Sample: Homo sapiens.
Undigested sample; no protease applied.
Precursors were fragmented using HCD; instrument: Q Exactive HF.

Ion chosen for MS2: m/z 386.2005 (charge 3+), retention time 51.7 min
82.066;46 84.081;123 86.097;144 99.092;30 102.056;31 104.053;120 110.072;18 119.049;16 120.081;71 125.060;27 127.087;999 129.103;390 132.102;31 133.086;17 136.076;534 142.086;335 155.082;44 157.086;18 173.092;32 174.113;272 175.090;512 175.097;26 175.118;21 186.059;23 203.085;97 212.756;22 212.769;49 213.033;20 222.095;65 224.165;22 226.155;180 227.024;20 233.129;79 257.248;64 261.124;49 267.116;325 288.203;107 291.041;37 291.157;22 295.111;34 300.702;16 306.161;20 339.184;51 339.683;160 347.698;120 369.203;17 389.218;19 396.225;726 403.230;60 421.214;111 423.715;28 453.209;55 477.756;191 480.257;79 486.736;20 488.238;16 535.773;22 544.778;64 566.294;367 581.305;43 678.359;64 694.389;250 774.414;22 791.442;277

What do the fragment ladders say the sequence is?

Precursor at m/z 386.2005 and 3+, hence neutral mass 1155.580 Da.

y ladder as read from the C-terminus, with water plus a proton (19.018) as the base:
y1 132.102: +113.084 = L/I
y2 288.203: +156.101 = R
y3 403.230: +115.027 = D
y4 566.294: +163.064 = Y
y5 694.389: +128.095 = K
y6 791.442: +97.053 = P
What remains between the final y ion and the whole peptide (MH+)? 365.14 = a gap, not read here

The steps fix {365.14}PKYDRL, where a mass stands for residues that they leave open. Mass does not tell L from I, so L stands for either.

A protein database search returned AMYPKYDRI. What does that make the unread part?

Gap 365.14 -> AMY (365.141)
The peptide's calculated mass is 1155.575 Da.

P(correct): 99%
Assignments: [(84.081, "imm K-NH3"), (86.097, "imm L/I"), (104.053, "imm M"), (132.102, "y1"), (136.076, "imm Y"), (175.090, "a2"), (203.085, "b2"), (226.155, "PK internal"), (233.129, "YP-CO internal"), (261.124, "YP internal"), (267.116, "MY-CO internal"), (288.203, "y2"), (295.111, "MY internal"), (339.184, "y5-NH3++"), (347.698, "y5++"), (389.218, "YPK internal"), (396.225, "y6++"), (403.230, "y3"), (477.756, "y7++"), (566.294, "y4"), (694.389, "y5"), (774.414, "y6-NH3"), (791.442, "y6")]